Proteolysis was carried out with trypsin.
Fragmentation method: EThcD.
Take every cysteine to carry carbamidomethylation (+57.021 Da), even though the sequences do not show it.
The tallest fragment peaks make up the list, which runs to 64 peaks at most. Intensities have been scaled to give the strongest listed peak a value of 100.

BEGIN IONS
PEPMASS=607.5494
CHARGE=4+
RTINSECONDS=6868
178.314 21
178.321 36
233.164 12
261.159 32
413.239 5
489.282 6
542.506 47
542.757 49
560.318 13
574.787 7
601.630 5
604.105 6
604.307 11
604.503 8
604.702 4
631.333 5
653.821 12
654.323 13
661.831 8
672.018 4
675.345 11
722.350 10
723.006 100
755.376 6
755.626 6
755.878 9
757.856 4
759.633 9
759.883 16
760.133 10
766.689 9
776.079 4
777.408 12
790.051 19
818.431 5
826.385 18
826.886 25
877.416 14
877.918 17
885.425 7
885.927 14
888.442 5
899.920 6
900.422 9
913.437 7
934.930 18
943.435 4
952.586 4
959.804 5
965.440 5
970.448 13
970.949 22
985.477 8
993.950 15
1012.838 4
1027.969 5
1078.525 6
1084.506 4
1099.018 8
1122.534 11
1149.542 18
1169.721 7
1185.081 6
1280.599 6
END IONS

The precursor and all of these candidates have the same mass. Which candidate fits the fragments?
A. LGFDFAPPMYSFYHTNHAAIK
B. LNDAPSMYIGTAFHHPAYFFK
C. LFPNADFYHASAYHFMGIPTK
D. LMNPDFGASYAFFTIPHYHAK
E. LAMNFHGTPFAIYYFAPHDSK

It's C: LFPNADFYHASAYHFMGIPTK. Compare the matched b, y, c and z ions: 3 for A, 6 for B, 24 for C, 3 for D and 3 for E.

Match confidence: 90%
Identified fragments: 233.164 a2, 261.159 b2, 489.282 c4, 542.506 y19++++, 542.757 y19++++ isotope, 560.318 c5, 574.787 z10++, 653.821 z12++, 654.323 z12++ isotope, 661.831 y12++, 675.345 c6, 722.350 z13++, 723.006 y19+++, 757.856 c13++, 777.408 z7, 826.385 c14++, 826.886 c14++ isotope, 877.416 z15++, 877.918 z15++ isotope, 885.425 y15++, 885.927 y15++ isotope, 899.920 c15++, 900.422 c15++ isotope, 934.930 z16++, 965.440 c16++, 970.448 z17++, 970.949 z17++ isotope, 985.477 c8, 993.950 c17++, 1099.018 c19++, 1122.534 c9, 1149.542 c20++, 1280.599 c11